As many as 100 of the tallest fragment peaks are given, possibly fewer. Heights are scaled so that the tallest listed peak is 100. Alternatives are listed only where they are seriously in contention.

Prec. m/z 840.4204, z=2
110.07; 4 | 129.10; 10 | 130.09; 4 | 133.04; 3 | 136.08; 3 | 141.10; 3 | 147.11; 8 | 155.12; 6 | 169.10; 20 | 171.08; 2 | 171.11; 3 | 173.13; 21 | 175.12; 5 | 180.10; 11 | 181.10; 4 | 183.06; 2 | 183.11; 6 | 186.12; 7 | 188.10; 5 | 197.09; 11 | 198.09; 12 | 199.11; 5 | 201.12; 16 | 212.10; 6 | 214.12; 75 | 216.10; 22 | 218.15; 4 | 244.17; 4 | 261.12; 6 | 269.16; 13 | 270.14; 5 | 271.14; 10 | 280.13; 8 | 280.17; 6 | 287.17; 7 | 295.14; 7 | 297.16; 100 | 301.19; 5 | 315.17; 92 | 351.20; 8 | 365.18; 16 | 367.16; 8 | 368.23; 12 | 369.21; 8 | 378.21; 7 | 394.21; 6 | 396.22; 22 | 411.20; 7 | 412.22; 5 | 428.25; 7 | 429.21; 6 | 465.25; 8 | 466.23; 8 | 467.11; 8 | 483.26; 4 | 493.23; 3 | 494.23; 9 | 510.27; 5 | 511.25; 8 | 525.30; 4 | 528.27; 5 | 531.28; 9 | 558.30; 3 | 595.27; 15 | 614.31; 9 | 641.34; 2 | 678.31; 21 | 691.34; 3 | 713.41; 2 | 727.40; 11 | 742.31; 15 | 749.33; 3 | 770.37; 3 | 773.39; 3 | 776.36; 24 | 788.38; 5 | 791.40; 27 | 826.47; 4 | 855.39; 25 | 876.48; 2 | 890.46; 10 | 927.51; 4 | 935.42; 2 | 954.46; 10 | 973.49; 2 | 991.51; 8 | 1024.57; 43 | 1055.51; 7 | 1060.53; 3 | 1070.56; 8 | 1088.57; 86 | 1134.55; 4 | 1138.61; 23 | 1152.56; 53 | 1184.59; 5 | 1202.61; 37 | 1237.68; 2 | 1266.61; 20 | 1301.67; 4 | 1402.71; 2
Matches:
- VNTVNPTVIM[Oxidation]TEM[Oxidation]AK (99%)
Mods: oxidation on M10 and oxidation on M13 | Formula: C70H122N18O25S2 | Precursor mass error: -0.4 ppm | Bond coverage: 13 of 14 | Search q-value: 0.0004 | Neutral mass: 1678.826 Da | Order not shown by the fragments: V1-N2
Peak annotations: 147.11 [y1], 218.15 [y2], 365.18 [y3], 494.23 [y4], 595.27 [y5], 742.31 [y6], 855.39 [y7], 954.46 [y8], 1055.51 [y9], 1152.56 [y10], 1266.61 [y11], 214.12 [b2], 315.17 [b3], 528.27 [b5], 129.10 [y1-18], 130.09 [y1-17], 201.12 [y2-17], 301.19 [y3-64], 531.28 [y5-64], 678.31 [y6-64], 791.40 [y7-64], 890.46 [y8-64], 991.51 [y9-64], 1088.57 [y10-64], 1134.55 [y10-18], 1202.61 [y11-64], 1301.67 [y12-64], 197.09 [b2-17], 297.16 [b3-18], 396.22 [b4-18], 510.27 [b5-18], 511.25 [b5-17], 186.12 [a2], 287.17 [a3], 171.11 [internal PT-28], 181.10 [internal PT-18], 188.10 [internal NT-28], 198.09 [internal NT-18], 199.11 [internal PT], 212.10 [internal NP], 216.10 [internal NT], 261.12 [internal IM[Oxidation]], 412.22 [internal TVNP], 429.21 [internal NTVN], 558.30 [internal PTVIM[Oxidation]]

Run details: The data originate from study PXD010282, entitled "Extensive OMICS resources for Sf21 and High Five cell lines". Species in the dataset: Spodoptera frugiperda and Trichoplusia ni. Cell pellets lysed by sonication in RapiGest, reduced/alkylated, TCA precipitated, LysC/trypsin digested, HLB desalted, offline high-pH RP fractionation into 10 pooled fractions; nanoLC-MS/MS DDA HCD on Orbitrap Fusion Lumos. Proteins were digested with trypsin. Note that fragments of known charge are reported as if singly charged.